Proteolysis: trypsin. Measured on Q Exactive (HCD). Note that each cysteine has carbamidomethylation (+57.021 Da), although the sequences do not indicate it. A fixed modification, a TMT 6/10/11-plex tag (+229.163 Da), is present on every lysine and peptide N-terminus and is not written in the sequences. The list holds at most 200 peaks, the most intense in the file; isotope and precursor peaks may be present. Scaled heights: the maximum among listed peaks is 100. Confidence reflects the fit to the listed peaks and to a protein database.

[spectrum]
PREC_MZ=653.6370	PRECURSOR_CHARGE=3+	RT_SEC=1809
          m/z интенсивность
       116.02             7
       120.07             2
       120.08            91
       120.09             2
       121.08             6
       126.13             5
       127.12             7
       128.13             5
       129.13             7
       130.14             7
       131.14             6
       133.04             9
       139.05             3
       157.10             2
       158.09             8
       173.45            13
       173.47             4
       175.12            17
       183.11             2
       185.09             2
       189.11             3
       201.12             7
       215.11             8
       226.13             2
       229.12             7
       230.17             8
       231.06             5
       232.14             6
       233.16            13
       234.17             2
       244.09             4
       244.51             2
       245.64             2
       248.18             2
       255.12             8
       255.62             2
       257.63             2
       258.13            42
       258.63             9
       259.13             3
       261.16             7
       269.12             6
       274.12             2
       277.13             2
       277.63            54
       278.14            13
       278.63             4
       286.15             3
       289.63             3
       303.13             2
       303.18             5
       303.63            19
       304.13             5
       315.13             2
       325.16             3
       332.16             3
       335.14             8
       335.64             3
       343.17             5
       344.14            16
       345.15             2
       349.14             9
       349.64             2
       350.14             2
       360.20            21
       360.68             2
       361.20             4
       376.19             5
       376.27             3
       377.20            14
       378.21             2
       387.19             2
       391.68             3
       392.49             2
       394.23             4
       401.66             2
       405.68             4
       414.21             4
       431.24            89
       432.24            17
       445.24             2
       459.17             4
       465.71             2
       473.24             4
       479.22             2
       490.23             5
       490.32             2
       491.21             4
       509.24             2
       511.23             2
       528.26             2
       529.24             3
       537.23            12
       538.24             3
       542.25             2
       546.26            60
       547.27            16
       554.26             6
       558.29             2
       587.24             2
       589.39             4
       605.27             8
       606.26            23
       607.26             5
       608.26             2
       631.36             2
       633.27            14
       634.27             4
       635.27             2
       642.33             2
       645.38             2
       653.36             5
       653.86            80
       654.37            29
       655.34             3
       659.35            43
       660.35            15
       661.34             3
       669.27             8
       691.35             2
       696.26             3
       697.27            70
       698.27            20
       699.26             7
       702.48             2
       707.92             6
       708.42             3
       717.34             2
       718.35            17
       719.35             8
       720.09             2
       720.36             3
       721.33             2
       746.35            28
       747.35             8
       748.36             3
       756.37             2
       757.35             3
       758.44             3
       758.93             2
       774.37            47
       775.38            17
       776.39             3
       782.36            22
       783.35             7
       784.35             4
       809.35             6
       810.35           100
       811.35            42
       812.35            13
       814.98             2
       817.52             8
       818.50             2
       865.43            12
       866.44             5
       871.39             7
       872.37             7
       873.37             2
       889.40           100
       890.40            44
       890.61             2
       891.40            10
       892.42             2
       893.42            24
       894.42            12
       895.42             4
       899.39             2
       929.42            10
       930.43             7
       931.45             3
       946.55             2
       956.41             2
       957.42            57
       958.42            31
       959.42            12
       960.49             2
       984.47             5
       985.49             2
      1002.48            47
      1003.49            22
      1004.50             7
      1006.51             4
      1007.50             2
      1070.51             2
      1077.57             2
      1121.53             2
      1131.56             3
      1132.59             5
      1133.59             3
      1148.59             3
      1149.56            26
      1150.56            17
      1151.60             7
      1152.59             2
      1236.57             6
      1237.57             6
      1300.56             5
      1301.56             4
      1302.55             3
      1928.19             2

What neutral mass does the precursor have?
Computed: 1957.889 Da. Method: (m/z − 1.00728) × 3.

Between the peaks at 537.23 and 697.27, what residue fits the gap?
The spacing comes out at 160.04. That corresponds to cysteine (C) with carbamidomethylation, residue mass 160.03.

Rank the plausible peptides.
M(ox)CCLFIN(deam)DLDAGAGR
Certainty: very high
Could also be: -

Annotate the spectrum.
mz,ion
120.08,imm(F)
121.08,imm(F) 13C
126.13,reporter
127.12,reporter
128.13,reporter
129.13,reporter
130.14,reporter
131.14,reporter
133.04,imm(C(cam))
158.09,y1-NH3
175.12,y1
201.12,int IN(deam)-CO
215.11,y2-NH3
229.12,int IN(deam)
230.17,intact tag
231.06,int N(deam)D
232.14,y2
233.16,int LF-CO
234.17,int LF-CO 13C
244.09,int DAG
261.16,int LF
286.15,y3-NH3
303.18,y3
315.13,int DAGA
343.17,y4-NH3
344.14,int IN(deam)D
345.15,int IN(deam)D 13C
360.20,y4
376.19,int FIN(deam)
377.20,b1
378.21,b1 13C
414.21,y5-NH3
431.24,y5
432.24,y5 13C
459.17,int N(deam)DLD
473.24,b2-CH4SO
491.21,int FIN(deam)D
509.24,a2
528.26,y6-H2O
529.24,y6-NH3
537.23,b2
538.24,b2 13C
546.26,y6
547.27,y6 13C
633.27,b3-CH4SO
634.27,b3-CH4SO 13C
642.33,y7-NH3
659.35,y7
660.35,y7 13C
669.27,a3
697.27,b3
698.27,b3 13C
746.35,b4-CH4SO
747.35,b4-CH4SO 13C
748.36,b4-CH4SO 13C2
756.37,y8-H2O
757.35,y8-NH3
774.37,y8
775.38,y8 13C
776.39,y8 13C2
782.36,a4
810.35,b4
811.35,b4 13C
871.39,y9-H2O
872.37,y9-NH3
873.37,y9-NH3 13C
889.40,y9
890.40,y9 13C
891.40,y9 13C2
893.42,b5-CH4SO
894.42,b5-CH4SO 13C
895.42,b5-CH4SO 13C2
929.42,a5
930.43,a5 13C
957.42,b5
958.42,b5 13C
959.42,b5 13C2
984.47,y10-H2O
1002.48,y10
1003.49,y10 13C
1004.50,y10 13C2
1006.51,b6-CH4SO
1070.51,b6
1121.53,b7-CH4SO
1149.56,y11
1150.56,y11 13C
1236.57,b8-CH4SO
1237.57,b8-CH4SO 13C
1300.56,b8
1301.56,b8 13C
1302.55,b8 13C2